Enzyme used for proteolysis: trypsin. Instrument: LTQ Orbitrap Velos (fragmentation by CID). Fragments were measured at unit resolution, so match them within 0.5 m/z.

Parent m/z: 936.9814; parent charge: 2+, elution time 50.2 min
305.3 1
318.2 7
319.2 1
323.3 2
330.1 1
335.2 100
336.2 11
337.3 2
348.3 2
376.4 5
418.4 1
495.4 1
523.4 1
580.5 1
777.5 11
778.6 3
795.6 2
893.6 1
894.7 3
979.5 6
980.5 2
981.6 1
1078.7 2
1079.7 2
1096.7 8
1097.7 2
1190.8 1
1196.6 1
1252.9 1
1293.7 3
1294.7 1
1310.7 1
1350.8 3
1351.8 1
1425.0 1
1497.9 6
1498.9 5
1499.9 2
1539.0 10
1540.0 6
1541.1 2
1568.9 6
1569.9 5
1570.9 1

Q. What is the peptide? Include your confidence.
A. [iTRAQ8plex]-AFGSQVSDTLLDC[Carbamidomethyl]R - 90%

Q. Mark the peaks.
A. y(2)-NH3 = 318.2, y(2) = 335.2, b(1) = 376.4, b(3) = 580.5, y(6) or b(5)-H2O = 777.5, b(5) = 795.6, b(6) = 894.7, y(8) = 979.5, y(8) iso1 = 980.5, b(8)-NH3 = 1079.7, b(8) = 1096.7, b(8) iso1 = 1097.7, y(12) = 1350.8, y(12) iso1 = 1351.8, y(13) = 1497.9, y(13) iso1 = 1498.9, b(12) = 1539.0, b(12) iso1 = 1540.0

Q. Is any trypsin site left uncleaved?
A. None present.

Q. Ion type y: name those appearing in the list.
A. y2, y8, y12 and y13.

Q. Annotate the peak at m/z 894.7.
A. The peak at m/z 894.7 comes from b(6), that is, the first 6 residues (AFGSQV), charge 1+.

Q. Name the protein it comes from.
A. Dynactin subunit 1 (Dctn1, P28023, Rattus norvegicus), residues 817 to 830; it is shared, with other genes numbering 1.